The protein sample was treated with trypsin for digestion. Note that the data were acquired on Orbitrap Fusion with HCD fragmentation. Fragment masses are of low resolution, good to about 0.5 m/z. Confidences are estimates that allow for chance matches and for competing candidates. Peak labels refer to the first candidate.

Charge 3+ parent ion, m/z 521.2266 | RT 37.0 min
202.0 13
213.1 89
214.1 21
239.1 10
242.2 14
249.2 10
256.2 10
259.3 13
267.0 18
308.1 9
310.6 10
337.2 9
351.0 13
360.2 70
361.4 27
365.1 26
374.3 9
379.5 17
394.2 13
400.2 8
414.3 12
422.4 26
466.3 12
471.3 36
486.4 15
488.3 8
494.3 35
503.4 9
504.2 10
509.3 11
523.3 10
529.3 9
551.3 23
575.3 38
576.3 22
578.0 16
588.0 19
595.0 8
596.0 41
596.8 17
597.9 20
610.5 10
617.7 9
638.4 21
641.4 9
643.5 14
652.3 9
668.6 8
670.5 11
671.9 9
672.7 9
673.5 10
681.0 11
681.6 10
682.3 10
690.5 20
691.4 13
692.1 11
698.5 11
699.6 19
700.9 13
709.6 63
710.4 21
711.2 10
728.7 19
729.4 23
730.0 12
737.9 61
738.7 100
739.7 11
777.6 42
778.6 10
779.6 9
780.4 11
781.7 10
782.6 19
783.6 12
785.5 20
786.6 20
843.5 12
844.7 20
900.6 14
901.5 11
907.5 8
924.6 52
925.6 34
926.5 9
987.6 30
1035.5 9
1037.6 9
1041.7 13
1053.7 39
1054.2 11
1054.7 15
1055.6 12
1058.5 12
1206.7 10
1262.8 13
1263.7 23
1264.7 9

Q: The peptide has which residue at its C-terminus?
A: It is histidine (H).

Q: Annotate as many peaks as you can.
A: {"213.1": "y(2)", "360.2": "y(3)", "709.6": "y(13)^2+", "737.9": "y(14)^2+", "924.6": "y(8)", "777.6": "y(7)", "596.0": "y(10)^2+", "1053.7": "y(9)", "575.3": "y(5)", "471.3": "y(4)-17", "494.3": "b(10)^2+", "925.6": "y(8) iso1", "987.6": "b(10)", "638.4": "b(7)", "785.5": "b(8)", "690.5": "y(6)", "202.0": "b(3)", "259.3": "b(4)", "681.0": "y(12)^2+", "509.3": "b(6)", "778.6": "y(7) iso1", "652.3": "y(11)^2+", "488.3": "y(4)"}

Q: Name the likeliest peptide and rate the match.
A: SGGGIHEFSDSQFGH
Conf.: almost certain

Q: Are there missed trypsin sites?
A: Missed cleavages: none.

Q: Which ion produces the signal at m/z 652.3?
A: It is y(11)^2+ at m/z 652.3: the last 11 residues (IHEFSDSQFGH), charge 2+.

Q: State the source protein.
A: Acetyl-CoA carboxylase 1 (ACC1, Q38970), residues 470 to 484; it is shared, with other genes numbering 8.